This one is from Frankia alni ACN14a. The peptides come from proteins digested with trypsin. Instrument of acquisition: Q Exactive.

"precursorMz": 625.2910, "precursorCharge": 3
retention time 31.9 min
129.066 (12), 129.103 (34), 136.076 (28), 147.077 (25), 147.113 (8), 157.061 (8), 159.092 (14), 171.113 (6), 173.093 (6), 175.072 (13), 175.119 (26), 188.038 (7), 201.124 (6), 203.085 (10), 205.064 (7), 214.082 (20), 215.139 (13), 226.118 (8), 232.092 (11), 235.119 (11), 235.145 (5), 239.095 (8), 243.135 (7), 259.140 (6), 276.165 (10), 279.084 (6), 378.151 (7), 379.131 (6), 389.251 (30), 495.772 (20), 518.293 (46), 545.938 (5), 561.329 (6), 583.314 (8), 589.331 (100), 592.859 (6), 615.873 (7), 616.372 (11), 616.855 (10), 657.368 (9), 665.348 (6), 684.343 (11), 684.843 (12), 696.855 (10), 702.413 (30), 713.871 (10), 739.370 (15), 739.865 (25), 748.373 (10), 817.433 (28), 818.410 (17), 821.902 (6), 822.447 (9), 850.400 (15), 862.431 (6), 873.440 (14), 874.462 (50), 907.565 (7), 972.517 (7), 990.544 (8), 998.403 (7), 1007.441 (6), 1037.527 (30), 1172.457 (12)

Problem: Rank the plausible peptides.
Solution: SSGM(ox)QSDKYGDIAEITR (confidence 99%)

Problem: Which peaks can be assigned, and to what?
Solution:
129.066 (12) n/a, 129.103 (34) n/a, 136.076 (28) imm. Y, 147.077 (25) a2, 147.113 (8) n/a, 157.061 (8) b2-H2O, 159.092 (14) n/a, 171.113 (6) n/a, 173.093 (6) n/a, 175.072 (13) b2, 175.119 (26) y1, 188.038 (7) n/a, 201.124 (6) n/a, 203.085 (10) n/a, 205.064 (7) internal GM(ox), 214.082 (20) b3-H2O, 215.139 (13) internal IT, 226.118 (8) n/a, 232.092 (11) b3, 235.119 (11) n/a, 235.145 (5) n/a, 239.095 (8) n/a, 243.135 (7) internal EI, 259.140 (6) y2-NH3, 276.165 (10) y2, 279.084 (6) n/a, 378.151 (7) n/a, 379.131 (6) b4, 389.251 (30) y3, 495.772 (20) n/a, 518.293 (46) y4, 545.938 (5) n/a, 561.329 (6) n/a, 583.314 (8) y10++, 589.331 (100) y5, 592.859 (6) n/a, 615.873 (7) n/a, 616.372 (11) n/a, 616.855 (10) n/a, 657.368 (9) n/a, 665.348 (6) n/a, 684.343 (11) y12++, 684.843 (12) y12++ M+1, 696.855 (10) n/a, 702.413 (30) y6, 713.871 (10) n/a, 739.370 (15) y13-H2O++, 739.865 (25) y13-NH3++, 748.373 (10) y13++, 817.433 (28) n/a, 818.410 (17) n/a, 821.902 (6) n/a, 822.447 (9) n/a, 850.400 (15) y15++, 862.431 (6) n/a, 873.440 (14) n/a, 874.462 (50) y8, 907.565 (7) n/a, 972.517 (7) n/a, 990.544 (8) n/a, 998.403 (7) n/a, 1007.441 (6) n/a, 1037.527 (30) y9, 1172.457 (12) b11

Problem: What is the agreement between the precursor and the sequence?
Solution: Theoretical m/z 625.2914; mass error -0.6 ppm.

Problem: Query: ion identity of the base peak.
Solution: The peak at m/z 589.331 belongs to y5, i.e. the last 5 residues (AEITR), charge 1+.